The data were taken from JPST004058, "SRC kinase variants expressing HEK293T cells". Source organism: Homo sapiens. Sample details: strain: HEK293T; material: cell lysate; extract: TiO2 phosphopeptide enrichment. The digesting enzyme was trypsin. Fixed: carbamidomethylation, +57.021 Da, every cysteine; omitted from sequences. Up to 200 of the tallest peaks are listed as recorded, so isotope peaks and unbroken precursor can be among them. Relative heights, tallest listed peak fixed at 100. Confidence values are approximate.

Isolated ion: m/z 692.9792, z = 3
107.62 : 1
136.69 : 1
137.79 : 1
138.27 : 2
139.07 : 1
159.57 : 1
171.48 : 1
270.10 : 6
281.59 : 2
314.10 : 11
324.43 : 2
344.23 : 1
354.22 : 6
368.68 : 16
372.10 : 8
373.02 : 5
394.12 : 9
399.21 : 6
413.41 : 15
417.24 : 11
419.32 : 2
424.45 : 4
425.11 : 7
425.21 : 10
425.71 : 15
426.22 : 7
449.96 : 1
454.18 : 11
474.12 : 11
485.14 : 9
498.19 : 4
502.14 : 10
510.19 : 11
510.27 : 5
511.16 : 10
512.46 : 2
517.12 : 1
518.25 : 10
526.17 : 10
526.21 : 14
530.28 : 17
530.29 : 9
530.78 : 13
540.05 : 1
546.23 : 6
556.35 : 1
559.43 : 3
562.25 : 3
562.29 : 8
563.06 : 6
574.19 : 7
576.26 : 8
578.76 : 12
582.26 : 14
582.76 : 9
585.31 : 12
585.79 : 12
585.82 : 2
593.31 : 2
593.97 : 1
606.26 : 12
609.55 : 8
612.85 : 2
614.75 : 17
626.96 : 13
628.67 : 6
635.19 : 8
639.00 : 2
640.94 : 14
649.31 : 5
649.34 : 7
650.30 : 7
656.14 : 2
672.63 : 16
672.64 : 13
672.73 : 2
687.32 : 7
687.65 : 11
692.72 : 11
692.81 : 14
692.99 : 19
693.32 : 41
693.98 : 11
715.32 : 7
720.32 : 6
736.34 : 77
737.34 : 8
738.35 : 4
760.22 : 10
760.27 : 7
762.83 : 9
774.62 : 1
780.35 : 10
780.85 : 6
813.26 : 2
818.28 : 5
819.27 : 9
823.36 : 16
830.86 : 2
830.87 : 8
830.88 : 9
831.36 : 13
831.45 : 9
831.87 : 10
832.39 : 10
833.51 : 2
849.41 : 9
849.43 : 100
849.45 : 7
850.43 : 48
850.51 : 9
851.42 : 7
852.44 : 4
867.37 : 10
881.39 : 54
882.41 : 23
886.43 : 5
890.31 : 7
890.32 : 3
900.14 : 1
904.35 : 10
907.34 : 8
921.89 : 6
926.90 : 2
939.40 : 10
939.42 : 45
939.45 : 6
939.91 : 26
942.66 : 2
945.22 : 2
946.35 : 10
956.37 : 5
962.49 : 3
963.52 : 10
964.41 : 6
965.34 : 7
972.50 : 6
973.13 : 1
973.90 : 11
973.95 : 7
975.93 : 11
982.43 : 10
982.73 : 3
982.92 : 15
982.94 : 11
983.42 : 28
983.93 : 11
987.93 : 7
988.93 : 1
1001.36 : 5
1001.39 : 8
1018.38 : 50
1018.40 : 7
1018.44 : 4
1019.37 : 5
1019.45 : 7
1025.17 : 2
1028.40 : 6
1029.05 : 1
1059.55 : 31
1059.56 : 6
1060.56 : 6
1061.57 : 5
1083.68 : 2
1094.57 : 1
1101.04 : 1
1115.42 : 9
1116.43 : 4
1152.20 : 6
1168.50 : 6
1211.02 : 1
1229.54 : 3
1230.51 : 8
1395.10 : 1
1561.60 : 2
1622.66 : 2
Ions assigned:
368.68,y(6)²⁺
399.21,y(3)
425.21,y(7)²⁺
474.12,int(TEY[Phospho])
518.25,b(5)
530.28,y(9)²⁺
530.78,y(9)²⁺ M+1
585.31,y(10)-H2O²⁺
585.79,y(10)-NH3²⁺
585.82,y(10)-H2O²⁺ M+1
649.31,y(5)
687.32,precursor-NH3³⁺
687.65,precursor-NH3³⁺ M+1
736.34,y(6)
737.34,y(6) M+1
780.35,y(12)²⁺
780.85,y(12)²⁺ M+1
830.87,y(13)²⁺
832.39,y(7)-NH3
849.43,y(7)
850.43,y(7) M+1
881.39,y(14)²⁺
890.31,b(7)
962.49,y(8)
973.90,y(16)-NH3²⁺
982.43,y(16)²⁺
982.94,y(16)²⁺ M+1
1001.36,b(8)-NH3
1018.38,b(8)
1059.56,y(9)
1060.56,y(9) M+1
1061.57,y(9) M+2
1115.42,b(9)
Peptide: LSDTTEY[Phospho]QPILSSYSHR
Probability correct: 0.99
Modified residues: phosphorylation on Y7
Intensity explained: 35%
Bond coverage: 11 of 16
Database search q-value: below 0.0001
Source protein: Regulation of nuclear pre-mRNA domain-containing protein 2 (RPRD2, Q5VT52)
Location: 863-879
Precursor neutral mass: 2075.916 Da